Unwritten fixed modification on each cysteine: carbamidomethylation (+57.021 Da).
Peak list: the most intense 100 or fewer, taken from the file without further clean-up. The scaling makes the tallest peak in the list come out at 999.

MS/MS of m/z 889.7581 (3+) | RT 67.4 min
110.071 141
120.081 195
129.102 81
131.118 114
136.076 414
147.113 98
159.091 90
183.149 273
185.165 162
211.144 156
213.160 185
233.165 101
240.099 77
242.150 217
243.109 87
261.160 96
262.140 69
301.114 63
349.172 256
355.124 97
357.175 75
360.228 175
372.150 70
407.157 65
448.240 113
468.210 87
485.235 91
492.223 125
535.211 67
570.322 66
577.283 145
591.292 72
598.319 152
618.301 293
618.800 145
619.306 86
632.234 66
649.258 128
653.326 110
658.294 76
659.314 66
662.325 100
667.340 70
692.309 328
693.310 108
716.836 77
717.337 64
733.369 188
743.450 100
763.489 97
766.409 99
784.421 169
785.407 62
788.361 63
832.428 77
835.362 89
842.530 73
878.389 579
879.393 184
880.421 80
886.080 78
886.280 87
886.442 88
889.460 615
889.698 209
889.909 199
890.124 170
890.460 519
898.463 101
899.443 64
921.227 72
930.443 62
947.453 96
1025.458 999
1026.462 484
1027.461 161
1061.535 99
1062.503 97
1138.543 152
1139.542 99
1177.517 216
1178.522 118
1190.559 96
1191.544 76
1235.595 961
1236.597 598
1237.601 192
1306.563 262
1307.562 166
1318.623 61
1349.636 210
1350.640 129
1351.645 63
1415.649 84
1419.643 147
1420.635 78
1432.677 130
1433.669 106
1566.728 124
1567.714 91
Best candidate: LQGDALSVGGYEQNPIFWDEVSDK
Chance of being right: 99%
Calculated monoisotopic mass: 2666.2500 Da
Explained intensity: 62%
Bond coverage: 18 of 23
Organism: Scophthalmus maximus
Residues the ladder does not order: L1-Q2, G3-A5, S7-V8
What each peak is:
  120.081 imm(F)
  129.102 y1-18
  136.076 imm(Y)
  147.113 y1
  159.091 imm(W)
  183.149 int. PI-28
  211.144 int. PI
  233.165 int. IF-28
  242.150 b2
  243.109 int. QN
  261.160 int. IF
  262.140 y2
  301.114 int. QGD
  349.172 y3
  357.175 int. GDAL
  372.150 int. EQN
  407.157 int. GGYE
  448.240 y4
  468.210 b5-17
  485.235 b5
  535.211 int. YEQN
  570.322 a6
  577.283 y5
  598.319 b6
  618.301 y10(2+)
  618.800 y10(2+) iso1
  619.306 y10(2+) iso2
  659.314 int. PIFWD
  667.340 b7-18
  692.309 y6
  693.310 y6 iso1
  766.409 b8-18
  784.421 b8
  788.361 int. PIFWDE
  878.389 y7
  879.393 y7 iso1
  898.463 b10
  1025.458 y8
  1026.462 y8 iso1
  1027.461 y8 iso2
  1061.535 b11
  1138.543 y9
  1139.542 y9 iso1
  1190.559 b12
  1235.595 y10
  1236.597 y10 iso1
  1237.601 y10 iso2
  1318.623 b13
  1349.636 y11
  1350.640 y11 iso1
  1351.645 y11 iso2
  1415.649 b14-17
  1432.677 b14
  1433.669 b14 iso1
Probably co-isolated: VIFLEDDDVAAVMEGR, 2+, precursor 889.94. Ions: b2 213.160, b3 360.228, y4 492.223, y5 591.292, y6 662.325, y7 733.369, y11 1177.517, y12 1306.563, y13 1419.643

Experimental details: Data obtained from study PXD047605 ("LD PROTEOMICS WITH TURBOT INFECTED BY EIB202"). The sample is from Scophthalmus maximus. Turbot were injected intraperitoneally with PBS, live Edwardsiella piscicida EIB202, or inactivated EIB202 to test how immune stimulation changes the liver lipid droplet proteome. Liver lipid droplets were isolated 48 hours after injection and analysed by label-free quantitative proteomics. Conditions of this sample: material: liver lipid droplets; time: 48 hours post-injection; treatment: PBS injection (control). Proteins were digested with trypsin. The spectra come from Q Exactive HF, and fragmentation was by HCD.